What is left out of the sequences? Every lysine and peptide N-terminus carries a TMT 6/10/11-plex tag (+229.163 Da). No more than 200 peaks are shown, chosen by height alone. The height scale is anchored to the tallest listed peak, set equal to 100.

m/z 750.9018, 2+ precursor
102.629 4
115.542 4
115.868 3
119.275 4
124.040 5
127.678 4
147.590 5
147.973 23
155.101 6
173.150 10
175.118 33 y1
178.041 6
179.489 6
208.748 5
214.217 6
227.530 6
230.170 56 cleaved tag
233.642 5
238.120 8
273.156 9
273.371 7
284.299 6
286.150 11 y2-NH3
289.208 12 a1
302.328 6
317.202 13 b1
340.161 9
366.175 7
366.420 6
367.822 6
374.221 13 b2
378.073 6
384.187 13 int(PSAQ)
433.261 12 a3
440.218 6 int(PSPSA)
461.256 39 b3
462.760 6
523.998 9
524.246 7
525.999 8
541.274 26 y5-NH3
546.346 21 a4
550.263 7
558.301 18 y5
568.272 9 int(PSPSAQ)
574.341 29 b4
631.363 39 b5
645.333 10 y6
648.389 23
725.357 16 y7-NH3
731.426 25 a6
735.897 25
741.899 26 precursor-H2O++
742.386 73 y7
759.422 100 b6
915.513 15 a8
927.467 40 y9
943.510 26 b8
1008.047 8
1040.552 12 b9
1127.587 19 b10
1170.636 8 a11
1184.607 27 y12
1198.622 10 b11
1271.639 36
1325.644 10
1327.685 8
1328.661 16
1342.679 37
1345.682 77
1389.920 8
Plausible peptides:
* SGSLGQPSPSAQR, 0.99
Chemical formula: C59[13C]4H106N19[15N]O22
Monoisotopic mass: 1499.7895 Da
Share of listed intensity explained: 62%
Order not fixed by the main ion series: none

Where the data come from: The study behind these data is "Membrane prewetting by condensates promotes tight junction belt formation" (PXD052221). The sample material stems from Canis lupus familiaris. Sample details: strain: MDCK-II. The peptides come from proteins digested with trypsin. Instrument = Orbitrap Fusion Lumos.